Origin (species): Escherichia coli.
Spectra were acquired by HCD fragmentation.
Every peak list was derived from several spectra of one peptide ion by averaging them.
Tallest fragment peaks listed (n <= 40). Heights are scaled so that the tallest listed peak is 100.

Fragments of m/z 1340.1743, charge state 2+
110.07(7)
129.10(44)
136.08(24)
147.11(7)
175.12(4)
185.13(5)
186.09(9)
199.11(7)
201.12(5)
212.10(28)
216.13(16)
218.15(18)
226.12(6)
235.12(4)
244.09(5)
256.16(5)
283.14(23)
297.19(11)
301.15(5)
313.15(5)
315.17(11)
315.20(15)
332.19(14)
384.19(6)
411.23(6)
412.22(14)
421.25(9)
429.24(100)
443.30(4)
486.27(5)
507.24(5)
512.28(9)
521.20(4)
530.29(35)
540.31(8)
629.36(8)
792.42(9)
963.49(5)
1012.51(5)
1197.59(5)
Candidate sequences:
1) SKVKDQNYYSVAVNAGYYVTPNAK (almost certain)
Molecular formula: C121H183N31O38
Calculated monoisotopic mass: 2678.3340 Da
Bonds covered: 13 of 23
Protein: Protease 7 (ompT, P09169)
Residues the ladder does not order: S1-K2, D5-Y8, Y9-V13, N14-A15, G16-Y17
Fragment matches:
y1: 147.11
y2: 218.15
y3: 332.19
y4: 429.24
y5: 530.29
y6: 629.36
y7: 792.42
y9: 1012.51
y11: 1197.59
b2: 216.13
b3: 315.20
b4: 443.30
b8: 963.49
y1-H2O: 129.10
y2-NH3: 201.12
y3-NH3: 315.17
y4-H2O: 411.23
y4-NH3: 412.22
y5-H2O: 512.28
b2-NH3: 199.11
b3-H2O: 297.19
b5-H2O: 540.31
internal NA: 186.09
internal PN: 212.10
internal DQ: 244.09
internal PNA: 283.14
internal TPN: 313.15
internal TPNA: 384.19
internal DQNY: 521.20
Imm-Y: 136.08